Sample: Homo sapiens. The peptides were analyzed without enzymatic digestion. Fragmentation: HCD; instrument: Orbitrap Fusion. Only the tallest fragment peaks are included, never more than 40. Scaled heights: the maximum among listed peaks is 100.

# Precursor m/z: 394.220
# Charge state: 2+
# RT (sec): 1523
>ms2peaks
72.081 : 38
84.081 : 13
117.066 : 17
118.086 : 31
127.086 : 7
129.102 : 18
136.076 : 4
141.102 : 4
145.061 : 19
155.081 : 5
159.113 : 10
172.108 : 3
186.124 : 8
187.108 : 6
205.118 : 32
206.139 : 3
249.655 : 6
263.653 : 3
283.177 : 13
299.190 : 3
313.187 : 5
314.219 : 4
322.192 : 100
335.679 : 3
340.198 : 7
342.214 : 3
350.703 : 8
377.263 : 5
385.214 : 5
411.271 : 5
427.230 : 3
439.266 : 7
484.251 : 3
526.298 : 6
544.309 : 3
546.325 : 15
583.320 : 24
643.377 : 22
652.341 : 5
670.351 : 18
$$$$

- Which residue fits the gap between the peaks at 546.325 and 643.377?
  With a residue mass of 97.053, proline (P) matches the gap of 97.052.

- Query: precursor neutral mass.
  The neutral mass is 786.425 Da, from (m/z − 1.00728) × 2.

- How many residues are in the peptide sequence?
  The peptide has 9 residues.

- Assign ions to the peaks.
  {"118.09": "y_1 +V", "205.12": "y_2 +S", "546.33": "y_6", "643.38": "y_7 +P", "322.19": "y_7^2", "350.70": "y_8^2 +G", "145.06": "b_2 +SG", "427.23": "b_5 +PGK", "484.25": "b_6 +G", "583.32": "b_7 +V", "670.35": "b_8 +S", "335.68": "b_8^2", "187.11": "y_2-H2O", "313.19": "y_7-H2O^2", "652.34": "b_8-H2O", "117.07": "a_2", "385.21": "prec-H2O^2", "127.09": "internal GP-CO", "155.08": "internal GP", "186.12": "internal GK", "283.18": "internal PGK", "340.20": "internal GPGK", "342.21": "internal GKGV", "439.27": "internal PGKGV", "526.30": "internal PGKGVS", "72.08": "imm(V)", "84.08": "imm(K-NH3)"}

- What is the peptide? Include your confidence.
  - SGPGKGVSV | 0.99

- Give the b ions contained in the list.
  b2, b5, b6, b7 and b8.

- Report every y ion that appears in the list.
  y1, y2, y6, y7 and y8.

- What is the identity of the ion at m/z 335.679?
  Assignment for m/z 335.679: b_8^2, i.e. the first 8 residues (SGPGKGVS), charge 2+.

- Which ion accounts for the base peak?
  Peak at m/z 322.192, assigned y_7^2: the last 7 residues (PGKGVSV), charge 2+.